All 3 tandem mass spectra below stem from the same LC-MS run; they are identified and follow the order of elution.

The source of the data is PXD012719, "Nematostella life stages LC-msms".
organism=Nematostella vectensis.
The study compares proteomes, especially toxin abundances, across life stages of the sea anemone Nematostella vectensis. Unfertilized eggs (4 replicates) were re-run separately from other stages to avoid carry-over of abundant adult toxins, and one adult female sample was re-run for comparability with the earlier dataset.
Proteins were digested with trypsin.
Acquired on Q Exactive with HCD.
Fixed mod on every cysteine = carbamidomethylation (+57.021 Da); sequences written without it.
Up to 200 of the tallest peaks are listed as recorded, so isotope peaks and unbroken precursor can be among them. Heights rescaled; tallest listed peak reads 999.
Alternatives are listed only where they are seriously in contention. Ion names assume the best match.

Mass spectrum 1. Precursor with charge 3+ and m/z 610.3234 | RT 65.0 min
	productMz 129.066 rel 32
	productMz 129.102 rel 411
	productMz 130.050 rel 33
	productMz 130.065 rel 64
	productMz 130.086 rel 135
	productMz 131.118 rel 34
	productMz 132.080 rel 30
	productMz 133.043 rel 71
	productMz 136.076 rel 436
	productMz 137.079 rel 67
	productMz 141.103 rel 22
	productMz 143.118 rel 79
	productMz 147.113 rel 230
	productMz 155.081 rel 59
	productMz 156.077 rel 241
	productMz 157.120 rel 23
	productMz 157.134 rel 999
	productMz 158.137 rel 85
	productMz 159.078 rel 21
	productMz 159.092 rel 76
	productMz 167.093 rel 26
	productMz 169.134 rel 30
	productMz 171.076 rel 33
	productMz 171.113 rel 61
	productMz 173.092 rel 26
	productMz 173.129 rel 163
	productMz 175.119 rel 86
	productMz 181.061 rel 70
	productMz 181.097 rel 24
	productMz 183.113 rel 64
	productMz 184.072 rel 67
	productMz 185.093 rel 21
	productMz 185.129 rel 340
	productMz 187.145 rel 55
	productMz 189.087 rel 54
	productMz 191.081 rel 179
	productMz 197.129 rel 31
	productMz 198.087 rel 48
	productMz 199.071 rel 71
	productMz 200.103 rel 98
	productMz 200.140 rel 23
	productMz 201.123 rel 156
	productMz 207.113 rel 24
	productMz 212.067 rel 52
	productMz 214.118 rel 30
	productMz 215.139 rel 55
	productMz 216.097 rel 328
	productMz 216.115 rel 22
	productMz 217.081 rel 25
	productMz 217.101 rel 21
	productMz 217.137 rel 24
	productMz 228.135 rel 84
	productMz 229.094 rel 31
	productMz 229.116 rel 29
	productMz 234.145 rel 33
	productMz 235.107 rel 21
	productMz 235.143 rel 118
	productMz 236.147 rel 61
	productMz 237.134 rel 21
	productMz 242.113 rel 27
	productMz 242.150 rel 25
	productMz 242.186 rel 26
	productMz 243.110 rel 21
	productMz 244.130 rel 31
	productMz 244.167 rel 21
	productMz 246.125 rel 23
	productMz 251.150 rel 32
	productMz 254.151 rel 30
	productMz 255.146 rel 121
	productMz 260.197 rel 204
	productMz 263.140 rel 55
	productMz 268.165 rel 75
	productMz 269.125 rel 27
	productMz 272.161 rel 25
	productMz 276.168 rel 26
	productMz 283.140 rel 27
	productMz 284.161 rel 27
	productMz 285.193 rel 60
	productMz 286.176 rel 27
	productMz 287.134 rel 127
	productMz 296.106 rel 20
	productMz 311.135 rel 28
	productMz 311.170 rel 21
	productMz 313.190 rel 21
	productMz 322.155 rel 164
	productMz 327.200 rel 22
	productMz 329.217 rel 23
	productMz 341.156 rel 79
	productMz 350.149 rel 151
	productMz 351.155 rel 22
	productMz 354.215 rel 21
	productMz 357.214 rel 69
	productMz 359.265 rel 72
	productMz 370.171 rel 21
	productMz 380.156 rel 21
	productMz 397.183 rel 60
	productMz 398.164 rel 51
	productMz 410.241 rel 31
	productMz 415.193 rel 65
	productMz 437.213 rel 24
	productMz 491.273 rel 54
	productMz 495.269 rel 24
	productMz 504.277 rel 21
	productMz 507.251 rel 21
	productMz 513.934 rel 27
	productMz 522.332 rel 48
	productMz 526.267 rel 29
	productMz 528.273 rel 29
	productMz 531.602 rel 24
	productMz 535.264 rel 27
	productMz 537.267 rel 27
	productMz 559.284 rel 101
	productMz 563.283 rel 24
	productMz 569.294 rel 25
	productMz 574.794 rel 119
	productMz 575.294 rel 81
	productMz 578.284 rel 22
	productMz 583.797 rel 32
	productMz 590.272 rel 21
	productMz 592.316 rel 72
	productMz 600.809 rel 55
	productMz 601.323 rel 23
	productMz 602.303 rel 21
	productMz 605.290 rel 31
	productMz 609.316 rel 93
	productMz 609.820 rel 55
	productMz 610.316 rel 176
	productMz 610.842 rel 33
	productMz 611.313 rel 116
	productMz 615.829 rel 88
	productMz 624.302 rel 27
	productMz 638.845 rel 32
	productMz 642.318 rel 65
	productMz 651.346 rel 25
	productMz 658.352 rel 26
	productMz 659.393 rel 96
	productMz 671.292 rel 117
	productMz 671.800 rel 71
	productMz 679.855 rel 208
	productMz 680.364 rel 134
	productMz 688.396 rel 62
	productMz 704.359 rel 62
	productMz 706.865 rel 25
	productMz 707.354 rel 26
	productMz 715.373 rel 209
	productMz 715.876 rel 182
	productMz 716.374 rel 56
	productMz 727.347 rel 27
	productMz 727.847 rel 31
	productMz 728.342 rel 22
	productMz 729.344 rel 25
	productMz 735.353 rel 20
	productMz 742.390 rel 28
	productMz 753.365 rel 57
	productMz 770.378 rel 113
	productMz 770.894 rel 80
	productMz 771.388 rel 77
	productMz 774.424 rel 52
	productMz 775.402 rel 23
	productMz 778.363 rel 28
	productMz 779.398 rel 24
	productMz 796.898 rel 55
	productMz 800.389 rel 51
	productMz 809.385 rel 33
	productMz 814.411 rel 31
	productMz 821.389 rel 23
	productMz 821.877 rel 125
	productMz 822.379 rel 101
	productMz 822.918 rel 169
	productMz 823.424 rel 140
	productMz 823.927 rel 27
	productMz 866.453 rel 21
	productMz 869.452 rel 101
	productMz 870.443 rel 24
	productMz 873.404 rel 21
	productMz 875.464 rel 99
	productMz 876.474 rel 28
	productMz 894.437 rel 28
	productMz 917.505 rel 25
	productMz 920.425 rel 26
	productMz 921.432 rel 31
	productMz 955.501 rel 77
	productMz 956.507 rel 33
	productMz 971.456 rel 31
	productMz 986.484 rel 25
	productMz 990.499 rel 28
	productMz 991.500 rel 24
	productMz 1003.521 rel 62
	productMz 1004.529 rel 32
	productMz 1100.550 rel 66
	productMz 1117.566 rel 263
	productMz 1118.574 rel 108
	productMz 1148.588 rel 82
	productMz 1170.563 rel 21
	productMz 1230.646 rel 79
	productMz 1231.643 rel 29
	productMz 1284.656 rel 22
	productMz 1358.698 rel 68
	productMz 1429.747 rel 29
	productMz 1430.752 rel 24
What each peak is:
- y1, 147.113
- y2, 260.197
- y3, 359.265
- y4, 522.332
- y5, 659.393
- y6, 774.424
- y7, 875.464
- y8, 1003.521
- y9, 1117.566
- y9(2+), 559.284
- y10, 1230.646
- y10(2+), 615.829
- y11(2+), 651.346
- y12, 1358.698
- y12(2+), 679.855
- y13, 1429.747
- y13(2+), 715.373
- y14(2+), 779.398
- y15(2+), 822.918
- b2, 185.129
- b3, 272.161
- b6, 528.273
- b12, 1170.563
- y1-H2O, 129.102
- y1-NH3, 130.086
- y2-H2O, 242.186
- y8-NH3, 986.484
- y9-NH3, 1100.550
- y11-NH3, 1284.656
- y13-NH3(2+), 706.865
- y14-NH3(2+), 770.894
- y15-NH3(2+), 814.411
- y16-H2O(2+), 870.443
- b3-H2O, 254.151
- b14-NH3(2+), 727.347
- a2, 157.134
- a3, 244.167
- int(AG), 129.066
- int(IS-CO), 173.129
- int(IS-H2O), 183.113
- int(TD-CO), 189.087
- int(SQ-H2O), 198.087
- int(TD-H2O), 199.071
- int(QA), 200.103
- int(IN-CO), 200.140
- int(IS), 201.123
- int(SQ), 216.097
- int(TD), 217.081
- int(IN), 228.135
- int(YV-CO), 235.143
- int(GAI), 242.150
- int(NQ), 243.110
- int(YV), 263.140
- int(SQA-H2O), 269.125
- int(SQA), 287.134
- int(AGAI), 313.190
- immonium Y, 136.076
- immonium Y 13C, 137.079
- a2 13C, 158.137
- int(SQ) 13C, 217.101
- y13(2+) 13C, 715.876
- y13(2+) 13C2, 716.374
- b14-NH3(2+) 13C, 727.847
- b14-NH3(2+) 13C2, 728.342
- y15(2+) 13C, 823.424
- y15(2+) 13C2, 823.927
- y7 13C, 876.474
- y8 13C, 1004.529
- y9 13C, 1118.574
- y10 13C, 1231.643
- y13 13C, 1430.752
Interpretation: AISQAGAINQTDHYVLK
Assignment confidence: secure
Precursor mass error: +0.3 ppm

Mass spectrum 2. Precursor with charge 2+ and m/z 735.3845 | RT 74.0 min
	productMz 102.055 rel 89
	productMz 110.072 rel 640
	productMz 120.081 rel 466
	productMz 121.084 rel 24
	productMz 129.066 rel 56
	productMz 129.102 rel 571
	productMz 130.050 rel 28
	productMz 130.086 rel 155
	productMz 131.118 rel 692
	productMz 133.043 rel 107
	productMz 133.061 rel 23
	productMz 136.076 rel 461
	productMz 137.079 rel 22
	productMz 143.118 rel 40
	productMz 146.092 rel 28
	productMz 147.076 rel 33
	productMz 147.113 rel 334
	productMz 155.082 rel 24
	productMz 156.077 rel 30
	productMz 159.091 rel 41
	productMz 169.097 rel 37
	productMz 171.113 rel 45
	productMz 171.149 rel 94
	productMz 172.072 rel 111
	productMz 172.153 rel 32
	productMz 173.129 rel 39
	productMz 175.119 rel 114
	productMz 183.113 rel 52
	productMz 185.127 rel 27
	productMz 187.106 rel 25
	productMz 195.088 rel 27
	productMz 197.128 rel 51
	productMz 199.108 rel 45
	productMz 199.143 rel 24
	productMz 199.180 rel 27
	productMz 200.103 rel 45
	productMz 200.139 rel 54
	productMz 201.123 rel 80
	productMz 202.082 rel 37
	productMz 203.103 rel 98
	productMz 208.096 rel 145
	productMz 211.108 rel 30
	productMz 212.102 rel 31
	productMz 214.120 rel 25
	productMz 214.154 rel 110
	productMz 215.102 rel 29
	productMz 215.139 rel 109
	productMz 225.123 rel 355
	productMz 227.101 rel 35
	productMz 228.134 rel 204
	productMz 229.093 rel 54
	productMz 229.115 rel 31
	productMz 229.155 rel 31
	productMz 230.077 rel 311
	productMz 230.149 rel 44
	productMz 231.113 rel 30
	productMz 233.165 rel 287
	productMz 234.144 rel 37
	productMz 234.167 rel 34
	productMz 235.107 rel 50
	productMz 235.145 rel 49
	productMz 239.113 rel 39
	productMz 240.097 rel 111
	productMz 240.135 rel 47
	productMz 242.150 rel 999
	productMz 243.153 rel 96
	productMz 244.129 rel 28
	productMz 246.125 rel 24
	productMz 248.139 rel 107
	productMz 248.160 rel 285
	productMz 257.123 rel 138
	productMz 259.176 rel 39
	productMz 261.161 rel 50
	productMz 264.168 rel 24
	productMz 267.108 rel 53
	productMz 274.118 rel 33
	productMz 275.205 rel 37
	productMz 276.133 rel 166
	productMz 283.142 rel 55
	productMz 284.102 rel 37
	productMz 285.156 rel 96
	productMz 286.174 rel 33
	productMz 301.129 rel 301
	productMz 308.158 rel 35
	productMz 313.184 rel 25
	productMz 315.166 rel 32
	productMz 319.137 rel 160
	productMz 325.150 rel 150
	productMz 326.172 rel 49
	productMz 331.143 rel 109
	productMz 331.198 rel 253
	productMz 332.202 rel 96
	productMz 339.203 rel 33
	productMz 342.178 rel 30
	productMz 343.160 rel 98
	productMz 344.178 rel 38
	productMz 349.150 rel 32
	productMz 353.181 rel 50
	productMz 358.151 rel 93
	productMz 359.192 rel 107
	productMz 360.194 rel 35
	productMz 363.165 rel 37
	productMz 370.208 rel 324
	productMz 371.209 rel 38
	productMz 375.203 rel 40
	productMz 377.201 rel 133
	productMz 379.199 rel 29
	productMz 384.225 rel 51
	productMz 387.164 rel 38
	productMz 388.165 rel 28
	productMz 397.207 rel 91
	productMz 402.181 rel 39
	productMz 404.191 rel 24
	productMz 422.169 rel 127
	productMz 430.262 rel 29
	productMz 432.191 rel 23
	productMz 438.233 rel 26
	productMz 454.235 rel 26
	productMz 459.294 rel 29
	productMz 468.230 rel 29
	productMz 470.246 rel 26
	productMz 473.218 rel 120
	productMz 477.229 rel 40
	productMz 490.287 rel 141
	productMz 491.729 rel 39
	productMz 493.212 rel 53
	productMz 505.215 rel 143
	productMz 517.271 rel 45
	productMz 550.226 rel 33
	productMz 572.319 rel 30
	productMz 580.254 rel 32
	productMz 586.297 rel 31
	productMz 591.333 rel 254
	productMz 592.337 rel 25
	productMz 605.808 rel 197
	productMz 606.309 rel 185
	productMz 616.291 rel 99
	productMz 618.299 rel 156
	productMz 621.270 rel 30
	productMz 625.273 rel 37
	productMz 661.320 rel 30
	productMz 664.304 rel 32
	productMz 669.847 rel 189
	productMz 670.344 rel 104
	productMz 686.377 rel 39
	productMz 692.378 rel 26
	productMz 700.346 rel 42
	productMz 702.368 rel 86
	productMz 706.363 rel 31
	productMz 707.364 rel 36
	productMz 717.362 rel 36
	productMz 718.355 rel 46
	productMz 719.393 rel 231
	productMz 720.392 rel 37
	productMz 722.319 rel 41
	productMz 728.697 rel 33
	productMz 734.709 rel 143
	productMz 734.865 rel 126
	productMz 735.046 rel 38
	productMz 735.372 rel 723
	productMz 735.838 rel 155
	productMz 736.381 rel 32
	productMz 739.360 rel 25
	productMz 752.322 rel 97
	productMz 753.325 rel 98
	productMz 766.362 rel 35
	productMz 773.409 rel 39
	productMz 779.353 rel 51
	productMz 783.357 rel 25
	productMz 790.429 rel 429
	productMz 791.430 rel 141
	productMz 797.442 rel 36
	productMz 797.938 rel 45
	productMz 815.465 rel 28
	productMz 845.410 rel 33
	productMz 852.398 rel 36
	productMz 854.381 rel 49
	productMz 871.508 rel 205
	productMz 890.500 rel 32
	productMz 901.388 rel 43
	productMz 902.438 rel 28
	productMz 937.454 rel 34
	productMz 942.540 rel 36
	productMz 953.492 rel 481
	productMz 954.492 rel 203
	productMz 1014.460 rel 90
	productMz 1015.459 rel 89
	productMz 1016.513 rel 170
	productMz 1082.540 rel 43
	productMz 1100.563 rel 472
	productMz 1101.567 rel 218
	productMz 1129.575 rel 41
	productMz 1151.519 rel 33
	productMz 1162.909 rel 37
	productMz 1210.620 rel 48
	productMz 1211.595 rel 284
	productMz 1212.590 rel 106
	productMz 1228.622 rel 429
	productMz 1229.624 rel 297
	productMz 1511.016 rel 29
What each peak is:
- y1, 147.113
- y2, 248.160
- y3, 377.201
- y4, 490.287
- y5, 591.333
- y6, 719.393
- y7, 790.429
- y8, 953.492
- y9, 1100.563
- y10, 1228.622
- b2, 242.150
- b3, 370.208
- b4, 517.271
- y1-H2O, 129.102
- y1-NH3, 130.086
- y2-H2O, 230.149
- y3-H2O, 359.192
- y6-NH3, 702.368
- y7-NH3, 773.409
- y10-H2O, 1210.620
- y10-NH3, 1211.595
- y10-H2O(2+), 605.808
- b2-NH3, 225.123
- b3-NH3, 353.181
- a2, 214.154
- int(TL-H2O), 197.128
- int(AQ), 200.103
- int(TL), 215.139
- int(YA), 235.107
- int(QF-CO), 248.139
- int(QQ), 257.123
- int(QF), 276.133
- int(YAQ), 363.165
- int(QQF), 404.191
- immonium E, 102.055
- immonium F, 120.081
- immonium Y, 136.076
- immonium F 13C, 121.084
- immonium Y 13C, 137.079
- b2 13C, 243.153
- y3-H2O 13C, 360.194
- b3 13C, 371.209
- y5 13C, 592.337
- y10-H2O(2+) 13C, 606.309
- y6 13C, 720.392
- y7 13C, 791.430
- y8 13C, 954.492
- y9 13C, 1101.567
- y10-NH3 13C, 1212.590
- y10 13C, 1229.624
Interpretation: LQQFYAQTLETK
Assignment confidence: secure
Precursor mass error: -1.2 ppm

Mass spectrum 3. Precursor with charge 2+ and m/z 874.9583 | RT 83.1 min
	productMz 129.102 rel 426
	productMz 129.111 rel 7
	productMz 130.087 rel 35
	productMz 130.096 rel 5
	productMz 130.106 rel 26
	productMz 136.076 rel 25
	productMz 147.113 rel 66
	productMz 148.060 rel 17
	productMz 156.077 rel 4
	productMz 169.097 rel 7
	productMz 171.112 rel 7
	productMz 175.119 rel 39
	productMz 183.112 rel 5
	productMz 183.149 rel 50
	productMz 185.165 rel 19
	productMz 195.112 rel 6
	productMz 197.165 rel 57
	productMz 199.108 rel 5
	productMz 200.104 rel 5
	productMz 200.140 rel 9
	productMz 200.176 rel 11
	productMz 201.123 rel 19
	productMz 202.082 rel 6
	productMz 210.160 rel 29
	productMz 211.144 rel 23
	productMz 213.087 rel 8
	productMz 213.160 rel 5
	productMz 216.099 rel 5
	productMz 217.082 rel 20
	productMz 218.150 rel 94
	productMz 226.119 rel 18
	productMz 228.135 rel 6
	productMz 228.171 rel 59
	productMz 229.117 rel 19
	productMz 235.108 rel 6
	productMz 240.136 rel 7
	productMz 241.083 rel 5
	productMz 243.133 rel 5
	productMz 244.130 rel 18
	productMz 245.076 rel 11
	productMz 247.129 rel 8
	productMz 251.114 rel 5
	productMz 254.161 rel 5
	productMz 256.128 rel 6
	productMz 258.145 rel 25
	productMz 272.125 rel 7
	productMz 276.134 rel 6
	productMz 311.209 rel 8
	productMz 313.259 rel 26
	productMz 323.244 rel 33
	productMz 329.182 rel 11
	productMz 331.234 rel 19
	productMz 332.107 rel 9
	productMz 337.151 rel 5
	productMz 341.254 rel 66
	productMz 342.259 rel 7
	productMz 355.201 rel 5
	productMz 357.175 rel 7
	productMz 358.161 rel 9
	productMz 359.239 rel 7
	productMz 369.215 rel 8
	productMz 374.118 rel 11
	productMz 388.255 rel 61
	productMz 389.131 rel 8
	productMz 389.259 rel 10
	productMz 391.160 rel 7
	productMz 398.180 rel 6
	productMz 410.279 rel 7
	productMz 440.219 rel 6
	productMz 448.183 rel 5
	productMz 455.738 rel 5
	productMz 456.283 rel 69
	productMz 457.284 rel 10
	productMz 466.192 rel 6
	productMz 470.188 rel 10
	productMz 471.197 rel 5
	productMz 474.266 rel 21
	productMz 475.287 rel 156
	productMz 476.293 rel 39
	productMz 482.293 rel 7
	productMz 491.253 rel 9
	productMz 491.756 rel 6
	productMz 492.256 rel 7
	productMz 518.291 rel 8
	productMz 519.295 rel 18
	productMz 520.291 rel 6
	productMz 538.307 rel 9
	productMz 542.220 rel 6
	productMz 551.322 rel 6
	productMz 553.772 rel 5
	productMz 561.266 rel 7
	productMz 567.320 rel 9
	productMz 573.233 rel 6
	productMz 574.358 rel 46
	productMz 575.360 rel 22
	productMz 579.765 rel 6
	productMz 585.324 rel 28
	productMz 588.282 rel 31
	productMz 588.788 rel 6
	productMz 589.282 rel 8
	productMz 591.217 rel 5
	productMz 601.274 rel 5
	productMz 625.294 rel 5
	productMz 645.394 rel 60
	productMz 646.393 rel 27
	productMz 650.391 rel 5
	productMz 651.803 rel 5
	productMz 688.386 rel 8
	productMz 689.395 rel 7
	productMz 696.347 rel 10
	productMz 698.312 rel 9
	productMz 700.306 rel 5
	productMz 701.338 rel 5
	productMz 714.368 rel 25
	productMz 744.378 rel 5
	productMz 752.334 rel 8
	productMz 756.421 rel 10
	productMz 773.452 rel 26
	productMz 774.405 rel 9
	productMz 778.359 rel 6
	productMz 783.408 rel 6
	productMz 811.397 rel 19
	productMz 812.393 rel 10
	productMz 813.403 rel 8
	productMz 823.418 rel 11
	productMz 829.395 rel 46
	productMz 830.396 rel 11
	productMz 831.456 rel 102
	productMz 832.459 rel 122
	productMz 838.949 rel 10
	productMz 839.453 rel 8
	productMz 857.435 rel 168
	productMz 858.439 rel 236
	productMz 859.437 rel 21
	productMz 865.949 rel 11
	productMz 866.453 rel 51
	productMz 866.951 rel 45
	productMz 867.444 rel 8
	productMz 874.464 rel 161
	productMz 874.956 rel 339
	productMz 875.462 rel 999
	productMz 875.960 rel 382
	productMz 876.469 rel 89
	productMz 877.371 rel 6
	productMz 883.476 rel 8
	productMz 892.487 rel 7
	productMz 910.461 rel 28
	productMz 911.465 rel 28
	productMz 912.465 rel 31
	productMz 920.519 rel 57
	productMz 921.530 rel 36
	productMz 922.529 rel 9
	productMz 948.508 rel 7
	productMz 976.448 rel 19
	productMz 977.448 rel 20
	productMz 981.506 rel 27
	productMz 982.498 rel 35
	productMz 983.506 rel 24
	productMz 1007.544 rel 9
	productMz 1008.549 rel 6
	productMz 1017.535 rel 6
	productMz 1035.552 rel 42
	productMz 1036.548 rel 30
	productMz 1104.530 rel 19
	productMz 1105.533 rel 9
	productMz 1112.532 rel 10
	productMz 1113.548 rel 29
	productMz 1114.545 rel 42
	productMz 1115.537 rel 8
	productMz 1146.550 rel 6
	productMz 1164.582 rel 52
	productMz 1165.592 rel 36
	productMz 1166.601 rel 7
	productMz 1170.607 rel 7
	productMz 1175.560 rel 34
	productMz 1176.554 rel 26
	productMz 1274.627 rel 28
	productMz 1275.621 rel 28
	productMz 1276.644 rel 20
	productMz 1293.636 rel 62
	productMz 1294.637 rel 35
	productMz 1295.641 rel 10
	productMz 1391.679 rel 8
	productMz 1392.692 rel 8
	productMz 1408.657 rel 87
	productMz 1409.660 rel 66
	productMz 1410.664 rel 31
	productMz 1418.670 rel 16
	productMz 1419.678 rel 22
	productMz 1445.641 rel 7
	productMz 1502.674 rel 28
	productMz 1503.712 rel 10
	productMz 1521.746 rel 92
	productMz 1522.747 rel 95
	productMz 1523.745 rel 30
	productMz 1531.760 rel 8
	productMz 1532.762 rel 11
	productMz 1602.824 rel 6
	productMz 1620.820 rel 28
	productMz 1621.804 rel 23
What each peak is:
- y1, 147.113
- y2, 218.150
- y3, 331.234
- y4, 388.255
- y5, 475.287
- y6, 574.358
- y7, 645.394
- y8, 773.452
- y9, 920.519
- y10, 1035.552
- y11, 1164.582
- y12, 1293.636
- y13, 1408.657
- y14, 1521.746
- y15, 1620.820
- b2, 228.171
- b3, 341.254
- b4, 456.283
- b5, 585.324
- b6, 714.368
- b7, 829.395
- b9, 1104.530
- b10, 1175.560
- b10(2+), 588.282
- b11, 1274.627
- b13, 1418.670
- b14, 1531.760
- y1-H2O, 129.102
- y1-NH3, 130.087
- y2-H2O, 200.140
- y2-NH3, 201.123
- y8-NH3, 756.421
- y10-H2O, 1017.535
- y12-H2O, 1275.621
- b2-H2O, 210.160
- b2-NH3, 211.144
- b3-H2O, 323.244
- b5-H2O, 567.320
- b10-NH3(2+), 579.765
- b13-NH3(2+), 701.338
- a2, 200.176
- a3, 313.259
- precursor-H2O(2+), 865.949
- precursor-NH3(2+), 866.453
- precursor(2+), 874.956
- int(AV), 171.112
- int(VI-CO), 185.165
- int(QA), 200.104
- int(VI), 213.160
- int(DE-CO), 217.082
- int(VSG-H2O), 226.119
- int(ID), 229.117
- int(AVS-H2O), 240.136
- int(VSG), 244.130
- int(DE), 245.076
- int(AVS), 258.145
- int(FQ), 276.134
- int(SGLA), 329.182
- int(IDE), 358.161
- int(DEE), 374.118
- int(DFQ), 391.160
- b3 13C, 342.259
- y4 13C, 389.259
- b4 13C, 457.284
- y5 13C, 476.293
- y6 13C, 575.360
- b10(2+) 13C, 588.788
- y7 13C, 646.393
- b7 13C, 830.396
- precursor-NH3(2+) 13C, 866.951
- y9 13C, 921.530
- y9 13C2, 922.529
- y10 13C, 1036.548
- b9 13C, 1105.533
- y11 13C, 1165.592
- y11 13C2, 1166.601
- b10 13C, 1176.554
- y12 13C, 1294.637
- y12 13C2, 1295.641
- y13 13C, 1409.660
- y13 13C2, 1410.664
- b13 13C, 1419.678
- y14 13C, 1522.747
- y14 13C2, 1523.745
- b14 13C, 1532.762
Interpretation: KVIDEEDFQAVSGLAK
Assignment confidence: secure
Precursor mass error: +1.6 ppm